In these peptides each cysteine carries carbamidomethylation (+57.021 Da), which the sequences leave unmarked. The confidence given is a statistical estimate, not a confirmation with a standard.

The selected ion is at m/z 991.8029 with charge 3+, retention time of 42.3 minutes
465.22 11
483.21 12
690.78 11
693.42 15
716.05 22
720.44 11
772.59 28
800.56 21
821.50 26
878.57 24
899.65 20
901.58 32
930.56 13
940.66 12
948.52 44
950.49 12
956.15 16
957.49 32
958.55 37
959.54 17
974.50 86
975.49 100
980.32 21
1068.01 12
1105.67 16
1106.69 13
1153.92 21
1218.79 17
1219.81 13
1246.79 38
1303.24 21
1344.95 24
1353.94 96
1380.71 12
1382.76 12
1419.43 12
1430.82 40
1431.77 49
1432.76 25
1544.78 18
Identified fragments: 465.22 = b4-H2O; 483.21 = b4; 690.78 = b12++; 716.05 = y12++; 720.44 = y6; 772.59 = b13++; 821.50 = y7; 878.57 = b15++; 958.55 = y8; 1105.67 = y9; 1106.69 = y9 M+1; 1218.79 = y10; 1219.81 = y10 M+1; 1380.71 = b12; 1430.82 = y12
Candidate: HMTIWGNHSSTQYPDLFHTEVCGKK [good]
Modified residues: only the fixed ones; Formula: C131H193N37O39S2; Theoretical neutral mass: 2972.3698 Da; Backbone bonds with an ion: 8 of 24; Observed mass: 2972.387 Da; Stretches of unproven order: H1-I4, W5-Q12, P14-D15, E20-K25

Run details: This one is from Cutibacterium granulosum DSM 20700. Proteins were proteolysed with trypsin. MS/MS on Orbitrap Fusion Lumos, fragmentation by CID. The fragment scans are low resolution (about ±0.5 m/z).